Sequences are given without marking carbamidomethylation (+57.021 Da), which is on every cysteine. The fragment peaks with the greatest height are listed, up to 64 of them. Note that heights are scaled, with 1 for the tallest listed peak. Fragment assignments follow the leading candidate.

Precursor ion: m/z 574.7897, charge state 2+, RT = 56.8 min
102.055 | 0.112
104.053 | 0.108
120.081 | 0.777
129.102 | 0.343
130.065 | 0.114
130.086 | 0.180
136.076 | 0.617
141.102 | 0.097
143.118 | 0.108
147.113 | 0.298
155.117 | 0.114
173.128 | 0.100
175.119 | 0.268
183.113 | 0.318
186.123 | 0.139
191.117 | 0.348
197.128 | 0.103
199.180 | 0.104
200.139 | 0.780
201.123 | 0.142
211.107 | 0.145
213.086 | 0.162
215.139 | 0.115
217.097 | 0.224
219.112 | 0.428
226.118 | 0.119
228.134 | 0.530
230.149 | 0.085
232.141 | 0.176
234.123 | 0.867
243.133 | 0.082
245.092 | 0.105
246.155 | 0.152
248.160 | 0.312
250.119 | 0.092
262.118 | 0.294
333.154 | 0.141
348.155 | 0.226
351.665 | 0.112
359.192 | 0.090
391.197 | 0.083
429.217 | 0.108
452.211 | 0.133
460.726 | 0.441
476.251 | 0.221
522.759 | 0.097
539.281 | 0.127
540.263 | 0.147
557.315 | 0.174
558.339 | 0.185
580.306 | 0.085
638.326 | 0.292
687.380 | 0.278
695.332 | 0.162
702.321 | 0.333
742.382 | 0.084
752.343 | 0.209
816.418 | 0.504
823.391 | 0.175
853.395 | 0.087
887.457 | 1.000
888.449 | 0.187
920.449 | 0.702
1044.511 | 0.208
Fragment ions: 175.12 = y1, 232.14 = y2, 558.34 = y5, 687.38 = y6, 816.42 = y7, 887.46 = y8, 262.12 = b2, 333.15 = b3, 245.09 = b2-NH3, 234.12 = a2, 348.16 = internal-FAE, 102.06 = imm. E, 120.08 = imm. F
Shortlist:
  NFAEENVLGR: 99%
Calculated monoisotopic mass: 1147.5622 Da
Precursor error: +2.3 ppm
Cleavages seen: 6 of 9

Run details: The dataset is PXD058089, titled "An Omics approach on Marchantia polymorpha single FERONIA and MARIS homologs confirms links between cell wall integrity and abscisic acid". Species of origin: Marchantia polymorpha. Conditions of this sample: run type: fraction series; material: thallus with rhizoids; pooled conditions: Tak-1, Tak-2, Mpfer-1, Mpmri-1; extract: strong cation exchange fractionation; fraction: SCX fraction 5. Proteolysis was carried out with trypsin. The instrument was Q Exactive Plus, and the fragmentation method was HCD.